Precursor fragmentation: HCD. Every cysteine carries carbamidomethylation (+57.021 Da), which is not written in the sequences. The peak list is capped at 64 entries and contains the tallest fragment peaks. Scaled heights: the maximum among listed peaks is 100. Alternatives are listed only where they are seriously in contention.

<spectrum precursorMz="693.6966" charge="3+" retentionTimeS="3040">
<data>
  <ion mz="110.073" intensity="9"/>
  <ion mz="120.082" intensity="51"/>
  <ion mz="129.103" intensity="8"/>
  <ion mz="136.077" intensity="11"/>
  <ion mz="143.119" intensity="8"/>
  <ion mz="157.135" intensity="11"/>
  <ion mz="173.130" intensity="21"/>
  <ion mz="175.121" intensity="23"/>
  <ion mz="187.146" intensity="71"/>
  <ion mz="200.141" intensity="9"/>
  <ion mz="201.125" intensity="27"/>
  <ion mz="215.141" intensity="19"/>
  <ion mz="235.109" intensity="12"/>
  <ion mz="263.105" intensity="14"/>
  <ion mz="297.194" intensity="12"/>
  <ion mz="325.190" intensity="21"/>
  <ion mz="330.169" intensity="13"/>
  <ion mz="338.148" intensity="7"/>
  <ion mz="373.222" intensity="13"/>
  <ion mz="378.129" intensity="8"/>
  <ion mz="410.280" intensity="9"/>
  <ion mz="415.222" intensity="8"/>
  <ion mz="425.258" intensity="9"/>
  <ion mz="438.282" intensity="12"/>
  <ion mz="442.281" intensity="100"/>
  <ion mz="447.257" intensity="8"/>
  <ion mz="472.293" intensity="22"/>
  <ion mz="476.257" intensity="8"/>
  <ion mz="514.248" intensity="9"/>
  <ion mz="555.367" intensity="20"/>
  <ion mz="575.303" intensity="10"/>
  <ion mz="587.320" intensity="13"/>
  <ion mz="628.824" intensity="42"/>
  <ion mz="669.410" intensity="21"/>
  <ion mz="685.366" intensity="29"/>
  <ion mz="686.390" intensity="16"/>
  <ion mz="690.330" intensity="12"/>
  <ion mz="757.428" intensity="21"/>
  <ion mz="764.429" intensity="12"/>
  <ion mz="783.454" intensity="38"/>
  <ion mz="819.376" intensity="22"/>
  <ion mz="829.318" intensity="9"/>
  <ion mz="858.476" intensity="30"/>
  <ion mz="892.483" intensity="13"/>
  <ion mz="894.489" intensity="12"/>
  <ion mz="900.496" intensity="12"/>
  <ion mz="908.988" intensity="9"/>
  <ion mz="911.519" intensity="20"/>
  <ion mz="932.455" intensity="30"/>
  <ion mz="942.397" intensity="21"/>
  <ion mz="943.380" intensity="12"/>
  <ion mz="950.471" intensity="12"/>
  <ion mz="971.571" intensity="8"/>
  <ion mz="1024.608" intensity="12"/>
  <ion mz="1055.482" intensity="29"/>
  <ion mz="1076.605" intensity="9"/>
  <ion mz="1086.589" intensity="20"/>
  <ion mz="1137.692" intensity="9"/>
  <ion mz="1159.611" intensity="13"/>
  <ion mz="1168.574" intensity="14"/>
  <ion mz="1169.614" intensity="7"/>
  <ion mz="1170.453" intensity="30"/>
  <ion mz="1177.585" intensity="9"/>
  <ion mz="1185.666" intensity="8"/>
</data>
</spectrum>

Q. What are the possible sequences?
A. FDDEANHLLLQNNLPAVR (prob. 0.99)

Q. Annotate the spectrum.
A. y4 442.281; imm. F 120.082; y7 783.454; b9 1055.482; y1 175.121; internal NLP 325.190; y6 669.410; b8 942.397; y8 911.519; y5 555.367; b2 263.105; b10 1168.574; a2 235.109; y9 1024.608; y8-NH3 894.489; y4-NH3 425.258; imm. H 110.073; y10 1137.692; y16^2+ 908.988; b7 829.318; b3 378.129

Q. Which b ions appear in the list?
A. b2, b3, b7, b8, b9 and b10.

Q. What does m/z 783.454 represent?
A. m/z 783.454 corresponds to y7, i.e. the last 7 residues (NNLPAVR), charge 1+.

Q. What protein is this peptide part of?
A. T-complex protein 1 subunit epsilon (CCT5, P48643), residues 306 to 323.

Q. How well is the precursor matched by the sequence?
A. We calculate m/z 693.6921, so the error is +6.5 ppm.